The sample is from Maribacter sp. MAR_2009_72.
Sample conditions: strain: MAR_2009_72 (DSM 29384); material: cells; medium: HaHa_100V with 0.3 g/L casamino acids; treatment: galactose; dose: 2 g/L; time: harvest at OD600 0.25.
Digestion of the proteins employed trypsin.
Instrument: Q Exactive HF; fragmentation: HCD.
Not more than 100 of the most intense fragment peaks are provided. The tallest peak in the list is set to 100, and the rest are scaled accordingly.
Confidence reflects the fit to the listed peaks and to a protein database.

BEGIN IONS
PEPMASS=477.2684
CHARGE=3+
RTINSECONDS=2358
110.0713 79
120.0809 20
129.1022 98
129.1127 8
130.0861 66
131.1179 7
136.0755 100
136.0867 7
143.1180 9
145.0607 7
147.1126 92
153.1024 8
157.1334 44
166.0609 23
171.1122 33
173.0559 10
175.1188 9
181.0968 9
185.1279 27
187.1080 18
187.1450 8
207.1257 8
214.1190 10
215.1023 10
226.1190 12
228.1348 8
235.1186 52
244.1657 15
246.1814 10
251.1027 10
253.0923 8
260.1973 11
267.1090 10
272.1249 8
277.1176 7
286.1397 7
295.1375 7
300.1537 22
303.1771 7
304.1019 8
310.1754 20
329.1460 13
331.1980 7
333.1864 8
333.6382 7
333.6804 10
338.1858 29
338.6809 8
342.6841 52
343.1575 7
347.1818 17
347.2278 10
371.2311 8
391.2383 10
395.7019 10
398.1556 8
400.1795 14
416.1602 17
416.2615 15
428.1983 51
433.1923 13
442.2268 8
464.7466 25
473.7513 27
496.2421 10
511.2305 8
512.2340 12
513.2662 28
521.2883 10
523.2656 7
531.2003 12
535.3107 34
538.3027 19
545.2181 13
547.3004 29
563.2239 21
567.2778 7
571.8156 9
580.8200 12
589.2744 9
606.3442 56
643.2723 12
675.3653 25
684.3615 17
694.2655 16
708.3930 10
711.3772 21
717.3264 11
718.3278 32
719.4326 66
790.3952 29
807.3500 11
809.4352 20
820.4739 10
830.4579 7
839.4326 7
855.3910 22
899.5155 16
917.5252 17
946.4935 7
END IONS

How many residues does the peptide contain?
14 residues long.

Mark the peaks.
y1-H2O = 129.10; y1-NH3 = 130.09; y1 = 147.11; a2 = 157.13; b2 = 185.13; y2 = 246.18; internal-ADV = 286.14; b3 = 300.15; internal-DVN = 329.15; y3 = 347.23; internal-ADVN = 400.18; b5-NH3 = 496.24; b5 = 513.27; y5 = 535.31; y6 = 606.34; b7 = 711.38; y7 = 719.43; y8 = 820.47; y9-H2O = 899.52; y9 = 917.53

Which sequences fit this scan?
IADVNPTLASTTVK [0.99]
Probable second peptide in the scan: DGVTLHTTIYSPK, charge 3, m/z 477.92; its peaks: b2 = 173.06; y2 = 244.17; b3 = 272.12; y3 = 331.20; y6 = 708.39; y7 = 809.44; y8 = 946.49